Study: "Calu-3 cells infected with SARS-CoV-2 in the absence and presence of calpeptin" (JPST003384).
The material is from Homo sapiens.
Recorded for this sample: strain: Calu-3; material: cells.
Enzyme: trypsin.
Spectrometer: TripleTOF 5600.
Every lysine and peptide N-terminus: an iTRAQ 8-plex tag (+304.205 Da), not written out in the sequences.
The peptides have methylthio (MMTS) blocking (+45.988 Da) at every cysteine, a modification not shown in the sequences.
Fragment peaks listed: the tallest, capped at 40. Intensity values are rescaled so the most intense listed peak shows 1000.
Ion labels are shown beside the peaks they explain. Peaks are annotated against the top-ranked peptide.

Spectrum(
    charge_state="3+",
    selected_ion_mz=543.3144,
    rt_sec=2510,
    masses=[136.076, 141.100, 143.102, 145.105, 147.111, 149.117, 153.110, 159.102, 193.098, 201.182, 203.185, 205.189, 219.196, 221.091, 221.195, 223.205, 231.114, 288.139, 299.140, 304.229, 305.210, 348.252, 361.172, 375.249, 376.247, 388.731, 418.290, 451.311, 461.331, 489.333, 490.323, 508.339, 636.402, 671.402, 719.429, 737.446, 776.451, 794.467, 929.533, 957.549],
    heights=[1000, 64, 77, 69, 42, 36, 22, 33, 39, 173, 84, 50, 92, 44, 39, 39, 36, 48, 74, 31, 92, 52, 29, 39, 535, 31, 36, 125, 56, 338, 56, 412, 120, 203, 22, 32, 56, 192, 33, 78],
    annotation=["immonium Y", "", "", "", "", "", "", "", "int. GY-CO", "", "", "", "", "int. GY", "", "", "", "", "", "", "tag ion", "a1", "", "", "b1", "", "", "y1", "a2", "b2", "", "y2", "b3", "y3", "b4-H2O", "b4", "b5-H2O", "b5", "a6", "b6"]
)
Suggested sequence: AIFTGYYGK, very high, 99%
PTMs: only the fixed ones | Formula: C64[13C]14H118N16[15N]2O19 | Calculated monoisotopic mass: 1626.9231 Da | Error: -1.1 ppm | Explained intensity: 74% | Bonds covered: 8 of 8 | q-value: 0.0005 | Precursor neutral mass: 1626.921 Da